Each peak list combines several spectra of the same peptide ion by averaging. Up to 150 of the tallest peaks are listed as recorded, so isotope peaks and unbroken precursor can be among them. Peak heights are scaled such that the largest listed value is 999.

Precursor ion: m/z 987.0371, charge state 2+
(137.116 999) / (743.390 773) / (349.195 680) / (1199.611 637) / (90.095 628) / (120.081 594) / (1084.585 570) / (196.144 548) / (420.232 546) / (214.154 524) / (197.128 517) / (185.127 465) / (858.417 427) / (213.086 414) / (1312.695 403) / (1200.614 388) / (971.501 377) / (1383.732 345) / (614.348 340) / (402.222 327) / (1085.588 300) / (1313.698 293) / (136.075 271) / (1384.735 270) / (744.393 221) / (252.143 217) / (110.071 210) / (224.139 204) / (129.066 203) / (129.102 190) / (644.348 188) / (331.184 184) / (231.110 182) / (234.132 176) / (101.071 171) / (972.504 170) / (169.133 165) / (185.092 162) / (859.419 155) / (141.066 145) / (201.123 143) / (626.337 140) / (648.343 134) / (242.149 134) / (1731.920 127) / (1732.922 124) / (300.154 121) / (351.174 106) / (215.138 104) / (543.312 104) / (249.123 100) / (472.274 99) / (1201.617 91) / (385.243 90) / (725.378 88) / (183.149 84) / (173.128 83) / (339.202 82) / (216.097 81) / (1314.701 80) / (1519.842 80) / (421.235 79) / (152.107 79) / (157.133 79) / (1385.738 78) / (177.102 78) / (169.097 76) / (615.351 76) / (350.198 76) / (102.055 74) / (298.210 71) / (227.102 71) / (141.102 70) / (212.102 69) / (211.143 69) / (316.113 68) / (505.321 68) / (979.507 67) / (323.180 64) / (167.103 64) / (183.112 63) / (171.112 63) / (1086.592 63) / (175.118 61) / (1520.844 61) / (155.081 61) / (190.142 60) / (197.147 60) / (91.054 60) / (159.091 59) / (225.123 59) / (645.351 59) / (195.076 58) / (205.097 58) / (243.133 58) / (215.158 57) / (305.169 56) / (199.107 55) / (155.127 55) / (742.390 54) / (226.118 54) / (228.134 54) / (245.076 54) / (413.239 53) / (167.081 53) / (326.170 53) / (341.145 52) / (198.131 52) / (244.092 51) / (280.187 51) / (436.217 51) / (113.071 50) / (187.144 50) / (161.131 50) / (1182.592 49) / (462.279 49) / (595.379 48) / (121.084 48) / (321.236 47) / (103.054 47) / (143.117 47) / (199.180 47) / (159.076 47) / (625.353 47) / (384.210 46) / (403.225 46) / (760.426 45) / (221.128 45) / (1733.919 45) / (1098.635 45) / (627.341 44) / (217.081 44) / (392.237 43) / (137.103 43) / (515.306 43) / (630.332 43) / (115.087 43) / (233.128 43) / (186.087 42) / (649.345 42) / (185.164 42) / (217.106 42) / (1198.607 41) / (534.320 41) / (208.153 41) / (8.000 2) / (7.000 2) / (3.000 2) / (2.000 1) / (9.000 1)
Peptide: QLPDK[Label:13C(6)15N(2)]AIDLIDEAASSIR[Label:13C(6)15N(4)]
How sure: very strong
Lower-ranked matches: nothing close
Monoisotopic mass: 1972.0596 Da
Species: Escherichia coli
Order not fixed by the main ion series: Q1-L2
What each peak is: a1+ 101.071, imm E 102.055, y1+ 185.127, a2+ 214.154, a2+ M+1 215.158, b2-H2O+ 224.139, b2-NH3+ 225.123, b2+ 242.149, y2+ 298.210, internal-AID 300.154, internal-DEA 316.113, internal-K[Label:13C(6)15N(2)]AI 321.236, internal-DK[Label:13C(6)15N(2)]A 323.180, internal-LPD 326.170, b3+ 339.202, internal-PDK[Label:13C(6)15N(2)] 349.195, internal-PDK[Label:13C(6)15N(2)] M+1 350.198, y3+ 385.243, internal-AIDL 413.239, internal-PDK[Label:13C(6)15N(2)]A 420.232, internal-PDK[Label:13C(6)15N(2)]A M+1 421.235, b4-H2O+ 436.217, internal-LPDK[Label:13C(6)15N(2)] 462.279, y4+ 472.274, y5+ 543.312, y6+ 614.348, y6+ M+1 615.351, b6-NH3+ 644.348, b6-NH3+ M+1 645.351, y12-NH3++ 648.343, y7-H2O+ 725.378, b14-H2O++ 742.390, y7+ 743.390, y7+ M+1 744.393, y14++ 760.426, y8+ 858.417, y8+ M+1 859.419, y9+ 971.501, y9+ M+1 972.504, y10+ 1084.585, y10+ M+1 1085.588, y10+ M+2 1086.592, b10-NH3+ 1098.635, y11-NH3+ 1182.592, y11+ 1199.611, y11+ M+1 1200.614, y11+ M+2 1201.617, y12+ 1312.695, y12+ M+1 1313.698, y12+ M+2 1314.701, y13+ 1383.732, y13+ M+1 1384.735, y13+ M+2 1385.738, y14+ 1519.842, y14+ M+1 1520.844, y16+ 1731.920, y16+ M+1 1732.922, y16+ M+2 1733.919

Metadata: Species of origin: Escherichia coli. The experiment used HCD for fragmentation.